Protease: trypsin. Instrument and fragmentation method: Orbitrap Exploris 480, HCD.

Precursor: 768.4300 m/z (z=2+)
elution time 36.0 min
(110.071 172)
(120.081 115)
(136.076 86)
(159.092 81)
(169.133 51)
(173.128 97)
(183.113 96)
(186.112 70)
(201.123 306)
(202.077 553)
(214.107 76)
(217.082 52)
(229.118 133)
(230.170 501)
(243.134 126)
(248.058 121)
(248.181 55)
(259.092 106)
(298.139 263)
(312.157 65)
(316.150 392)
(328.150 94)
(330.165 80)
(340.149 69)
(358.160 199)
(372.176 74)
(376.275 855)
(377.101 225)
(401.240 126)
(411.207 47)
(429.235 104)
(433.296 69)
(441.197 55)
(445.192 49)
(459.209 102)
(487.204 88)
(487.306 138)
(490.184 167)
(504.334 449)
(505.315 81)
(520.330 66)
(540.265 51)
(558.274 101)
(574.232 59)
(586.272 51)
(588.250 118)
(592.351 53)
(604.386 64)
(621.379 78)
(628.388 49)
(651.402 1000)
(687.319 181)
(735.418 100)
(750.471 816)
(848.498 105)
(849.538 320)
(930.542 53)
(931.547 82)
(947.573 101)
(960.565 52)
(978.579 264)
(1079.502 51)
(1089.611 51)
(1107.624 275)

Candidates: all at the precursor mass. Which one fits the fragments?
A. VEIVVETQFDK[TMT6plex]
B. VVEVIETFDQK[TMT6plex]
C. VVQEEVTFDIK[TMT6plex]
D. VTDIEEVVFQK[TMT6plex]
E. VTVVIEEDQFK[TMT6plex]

D, that is, VTDIEEVVFQK[TMT6plex].

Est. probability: 99%
Identified fragments: 651.402: y(3) | 376.275: y(1) | 750.471: y(4) | 230.170: intact tag | 504.334: y(2) | 316.150: b(3) | 849.538: y(5) | 201.123: b(2) | 1107.624: y(7) | 978.579: y(6) | 298.139: b(3)-H2O | 358.160: internal DIE | 687.319: b(6) | 487.306: y(2)-NH3 | 229.118: internal DI | 243.134: internal IE | 401.240: a(4) | 120.081: Imm-F | 259.092: internal EE | 429.235: b(4) | 459.209: internal TDIE | 558.274: b(5) | 173.128: a(2) | 183.113: b(2)-H2O | 487.204: internal DIEE | 330.165: internal TDI | 372.176: internal IEE | 340.149: internal DIE-H2O | 312.157: internal TDI-H2O | 217.082: internal TD | 960.565: y(6)-H2O | 1089.611: y(7)-H2O | 540.265: b(5)-H2O